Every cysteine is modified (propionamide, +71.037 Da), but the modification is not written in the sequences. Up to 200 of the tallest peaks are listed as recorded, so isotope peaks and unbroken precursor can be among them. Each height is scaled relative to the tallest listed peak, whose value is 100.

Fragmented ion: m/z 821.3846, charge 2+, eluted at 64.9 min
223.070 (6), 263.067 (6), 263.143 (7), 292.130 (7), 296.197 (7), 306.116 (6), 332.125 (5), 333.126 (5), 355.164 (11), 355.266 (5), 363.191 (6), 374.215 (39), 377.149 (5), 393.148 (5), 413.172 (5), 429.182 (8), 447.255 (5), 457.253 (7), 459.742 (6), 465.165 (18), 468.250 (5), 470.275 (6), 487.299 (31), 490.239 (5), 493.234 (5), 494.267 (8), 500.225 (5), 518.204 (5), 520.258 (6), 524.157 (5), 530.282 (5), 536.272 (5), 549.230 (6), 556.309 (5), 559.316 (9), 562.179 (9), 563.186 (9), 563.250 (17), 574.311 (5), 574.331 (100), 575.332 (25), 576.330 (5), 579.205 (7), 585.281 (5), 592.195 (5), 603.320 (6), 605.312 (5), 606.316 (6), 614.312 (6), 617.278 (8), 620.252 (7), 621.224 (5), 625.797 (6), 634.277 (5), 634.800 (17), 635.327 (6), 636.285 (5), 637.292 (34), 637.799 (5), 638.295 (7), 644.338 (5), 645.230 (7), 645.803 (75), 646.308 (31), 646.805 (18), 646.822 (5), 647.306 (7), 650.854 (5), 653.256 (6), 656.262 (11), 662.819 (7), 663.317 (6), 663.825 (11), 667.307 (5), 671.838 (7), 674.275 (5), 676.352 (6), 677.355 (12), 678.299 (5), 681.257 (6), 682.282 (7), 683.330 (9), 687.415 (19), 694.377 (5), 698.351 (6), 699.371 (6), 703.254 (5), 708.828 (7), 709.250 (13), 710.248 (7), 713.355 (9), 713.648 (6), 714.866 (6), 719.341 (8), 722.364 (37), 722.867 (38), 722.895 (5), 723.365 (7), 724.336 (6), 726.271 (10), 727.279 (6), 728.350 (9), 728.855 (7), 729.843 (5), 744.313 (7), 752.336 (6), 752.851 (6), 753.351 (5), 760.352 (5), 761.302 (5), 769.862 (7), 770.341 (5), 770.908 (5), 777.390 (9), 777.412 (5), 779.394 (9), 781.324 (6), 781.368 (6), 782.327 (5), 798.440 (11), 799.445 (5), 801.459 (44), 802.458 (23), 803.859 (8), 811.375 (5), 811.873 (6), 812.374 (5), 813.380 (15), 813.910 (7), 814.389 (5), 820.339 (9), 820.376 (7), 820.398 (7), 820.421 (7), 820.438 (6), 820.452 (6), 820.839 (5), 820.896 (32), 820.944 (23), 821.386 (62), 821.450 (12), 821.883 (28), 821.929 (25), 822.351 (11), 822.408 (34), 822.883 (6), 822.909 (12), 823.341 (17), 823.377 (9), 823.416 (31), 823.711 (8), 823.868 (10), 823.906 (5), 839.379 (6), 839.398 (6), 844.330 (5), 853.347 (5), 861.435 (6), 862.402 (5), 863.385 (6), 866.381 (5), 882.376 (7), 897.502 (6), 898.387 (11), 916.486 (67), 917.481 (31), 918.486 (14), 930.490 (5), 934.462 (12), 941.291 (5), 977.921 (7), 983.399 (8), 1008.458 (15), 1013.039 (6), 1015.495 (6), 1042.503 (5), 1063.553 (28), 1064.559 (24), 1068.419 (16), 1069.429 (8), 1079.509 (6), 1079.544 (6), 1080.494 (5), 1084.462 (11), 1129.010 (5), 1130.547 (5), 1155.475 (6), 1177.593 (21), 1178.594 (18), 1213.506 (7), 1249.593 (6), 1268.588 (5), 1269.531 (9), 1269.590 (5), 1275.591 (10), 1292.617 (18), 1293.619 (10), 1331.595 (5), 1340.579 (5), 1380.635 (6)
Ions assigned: 374.215 [y3+ +AQR], 487.299 [y4+ +L], 574.331 [y5+ +S], 687.415 [y6+ +I], 801.459 [y7+ +N], 916.486 [y8+ +D], 1063.553 [y9+ +F], 1177.593 [y10+ +N], 1292.617 [y11+ +D], 728.350 [y12++ +Y], 465.165 [b4+], 579.205 [b5+ +N], 726.271 [b6+ +F], 1068.419 [b9+ +DNI], 470.275 [y4-NH3+], 1275.591 [y11-NH3+], 719.341 [y12-H2O++], 332.125 [b3-H2O+], 562.179 [b5-NH3+], 709.250 [b6-NH3+], 377.149 [int(DNF)], 575.332 [y5+ isotope], 710.248 [b6-NH3+ isotope], 727.279 [b6+ isotope], 728.855 [y12++ isotope], 802.458 [y7+ isotope], 917.481 [y8+ isotope], 918.486 [y8+ 2nd isotope], 1064.559 [y9+ isotope], 1069.429 [b9+ isotope], 1178.594 [y10+ isotope], 1293.619 [y11+ isotope]
Suggested sequence: DAYDNFDNISLAQR (0.99)
Elemental formula: C70H104N20O26
Monoisotopic mass: 1640.7431 Da
Precursor mass error: +7.1 ppm
Cleavages seen: 10 of 13
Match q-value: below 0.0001
Neutral mass: 1640.755 Da
Cleavage: one end was not made by the enzyme
Residues the ladder does not order: D1-A2, A12-R14

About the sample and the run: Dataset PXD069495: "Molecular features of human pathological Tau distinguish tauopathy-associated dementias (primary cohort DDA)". organism=Homo sapiens. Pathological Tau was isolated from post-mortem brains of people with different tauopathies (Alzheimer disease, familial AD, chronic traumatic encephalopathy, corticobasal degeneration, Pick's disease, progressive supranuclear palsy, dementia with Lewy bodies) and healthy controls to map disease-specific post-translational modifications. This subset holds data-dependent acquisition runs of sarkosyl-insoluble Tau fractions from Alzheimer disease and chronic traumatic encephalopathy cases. Recorded for this sample: material: cerebral cortex; clinical group: chronic traumatic encephalopathy; extract: sarkosyl-insoluble fraction. Cleaved with trypsin. Instrument of acquisition: timsTOF Pro.